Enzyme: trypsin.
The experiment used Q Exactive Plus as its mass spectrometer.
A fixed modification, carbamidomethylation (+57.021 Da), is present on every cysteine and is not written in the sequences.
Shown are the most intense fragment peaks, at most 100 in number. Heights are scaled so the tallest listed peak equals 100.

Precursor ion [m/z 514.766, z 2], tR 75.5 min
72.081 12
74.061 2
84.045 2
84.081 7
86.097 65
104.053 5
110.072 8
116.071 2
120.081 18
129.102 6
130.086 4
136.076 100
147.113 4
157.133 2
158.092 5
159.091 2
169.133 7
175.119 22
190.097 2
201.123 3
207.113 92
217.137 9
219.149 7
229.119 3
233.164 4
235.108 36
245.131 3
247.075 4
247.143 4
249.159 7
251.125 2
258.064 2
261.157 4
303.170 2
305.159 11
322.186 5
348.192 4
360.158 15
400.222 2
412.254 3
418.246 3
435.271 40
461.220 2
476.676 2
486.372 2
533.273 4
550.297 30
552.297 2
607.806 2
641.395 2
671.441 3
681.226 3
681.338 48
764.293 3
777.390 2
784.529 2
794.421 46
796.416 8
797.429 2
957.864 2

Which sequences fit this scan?
AYLMDLFR [high, 99%]

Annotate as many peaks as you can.
y1: 175.12
y2: 322.19
y3: 435.27
y4: 550.30
y5: 681.34
y6: 794.42
b2: 235.11
b3: 348.19
y1-NH3: 158.09
y2-NH3: 305.16
y3-NH3: 418.25
y4-NH3: 533.27
y6-NH3: 777.39
b4-H2O: 461.22
a2: 207.11
DL-CO internal: 201.12
LM-CO internal: 217.14
DL internal: 229.12
LF-CO internal: 233.16
LM internal: 245.13
MD internal: 247.08
LF internal: 261.16
LMD internal: 360.16
imm L/I: 86.10
imm M: 104.05
imm F: 120.08
imm Y: 136.08

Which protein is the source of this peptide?
Uncharacterized protein (LOC105613829, A0AC11CB06), residues 472 to 479 (other genes whose proteins hold it: 1).